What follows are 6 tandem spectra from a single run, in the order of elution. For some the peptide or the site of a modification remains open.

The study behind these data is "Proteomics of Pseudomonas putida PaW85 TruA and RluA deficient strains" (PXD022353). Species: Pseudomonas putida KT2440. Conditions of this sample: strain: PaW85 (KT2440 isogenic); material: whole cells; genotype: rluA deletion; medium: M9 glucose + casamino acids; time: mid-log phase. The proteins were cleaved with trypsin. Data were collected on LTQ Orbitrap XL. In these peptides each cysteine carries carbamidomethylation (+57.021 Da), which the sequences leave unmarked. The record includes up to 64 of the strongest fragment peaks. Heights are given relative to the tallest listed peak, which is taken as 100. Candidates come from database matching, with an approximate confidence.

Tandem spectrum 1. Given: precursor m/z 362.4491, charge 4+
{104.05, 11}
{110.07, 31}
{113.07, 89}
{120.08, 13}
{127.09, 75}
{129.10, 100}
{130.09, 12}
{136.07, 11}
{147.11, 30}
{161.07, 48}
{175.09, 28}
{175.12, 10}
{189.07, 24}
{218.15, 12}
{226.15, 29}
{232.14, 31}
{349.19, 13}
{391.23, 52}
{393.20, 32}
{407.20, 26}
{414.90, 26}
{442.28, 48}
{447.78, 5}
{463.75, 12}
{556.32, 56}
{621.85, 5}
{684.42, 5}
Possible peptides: not identified

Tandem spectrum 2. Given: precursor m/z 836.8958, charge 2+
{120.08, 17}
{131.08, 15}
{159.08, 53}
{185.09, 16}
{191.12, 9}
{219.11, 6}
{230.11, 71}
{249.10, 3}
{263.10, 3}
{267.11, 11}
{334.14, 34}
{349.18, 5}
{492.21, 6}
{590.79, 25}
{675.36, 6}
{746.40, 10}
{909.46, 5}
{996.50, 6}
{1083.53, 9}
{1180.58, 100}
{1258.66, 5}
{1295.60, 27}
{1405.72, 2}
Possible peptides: no confident match

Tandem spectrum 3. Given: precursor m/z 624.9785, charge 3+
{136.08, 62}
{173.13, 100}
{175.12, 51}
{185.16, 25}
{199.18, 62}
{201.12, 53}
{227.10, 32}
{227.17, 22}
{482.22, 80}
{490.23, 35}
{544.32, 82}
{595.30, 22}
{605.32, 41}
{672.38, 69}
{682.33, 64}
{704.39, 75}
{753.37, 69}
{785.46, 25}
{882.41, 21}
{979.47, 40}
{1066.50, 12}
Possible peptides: no reliable match

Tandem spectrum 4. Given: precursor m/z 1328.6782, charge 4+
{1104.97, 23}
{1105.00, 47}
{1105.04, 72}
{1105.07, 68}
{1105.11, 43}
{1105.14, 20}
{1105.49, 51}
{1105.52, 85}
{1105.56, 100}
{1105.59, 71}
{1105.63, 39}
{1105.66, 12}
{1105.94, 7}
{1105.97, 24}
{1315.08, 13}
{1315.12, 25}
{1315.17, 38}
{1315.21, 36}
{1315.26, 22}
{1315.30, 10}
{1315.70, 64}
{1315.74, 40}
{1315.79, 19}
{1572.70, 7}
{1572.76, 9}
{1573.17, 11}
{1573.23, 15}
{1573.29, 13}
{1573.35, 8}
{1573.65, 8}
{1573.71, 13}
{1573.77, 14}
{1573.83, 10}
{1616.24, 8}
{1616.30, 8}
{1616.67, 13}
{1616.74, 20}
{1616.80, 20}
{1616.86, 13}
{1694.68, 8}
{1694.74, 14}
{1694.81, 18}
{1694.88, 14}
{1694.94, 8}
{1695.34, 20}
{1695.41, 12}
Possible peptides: unknown

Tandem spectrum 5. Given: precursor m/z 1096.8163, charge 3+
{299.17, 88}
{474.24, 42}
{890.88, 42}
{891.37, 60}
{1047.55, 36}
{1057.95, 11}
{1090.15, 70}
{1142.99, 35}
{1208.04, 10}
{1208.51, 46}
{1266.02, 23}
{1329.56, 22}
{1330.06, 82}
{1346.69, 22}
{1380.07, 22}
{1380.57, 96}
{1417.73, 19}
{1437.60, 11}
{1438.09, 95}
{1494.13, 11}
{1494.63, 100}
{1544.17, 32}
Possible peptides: no reliable match

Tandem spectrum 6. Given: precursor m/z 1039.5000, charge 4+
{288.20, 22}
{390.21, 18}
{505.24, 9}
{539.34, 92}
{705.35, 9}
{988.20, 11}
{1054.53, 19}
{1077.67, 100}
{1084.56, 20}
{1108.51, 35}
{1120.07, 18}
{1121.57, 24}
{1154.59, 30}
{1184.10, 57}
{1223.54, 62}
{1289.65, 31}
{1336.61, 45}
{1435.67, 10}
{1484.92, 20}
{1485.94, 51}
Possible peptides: no peptide assigned
Seems to contain ions of: TSAVEMESTVSNLNITDAQSAQQAIQVLDGAM(ox)QSLDSQR, 4+, precursor 1038.99. Ions: 390.21 y_3, 505.24 y_4, 705.35 y_6, 1108.51 y_10, 1336.61 y_12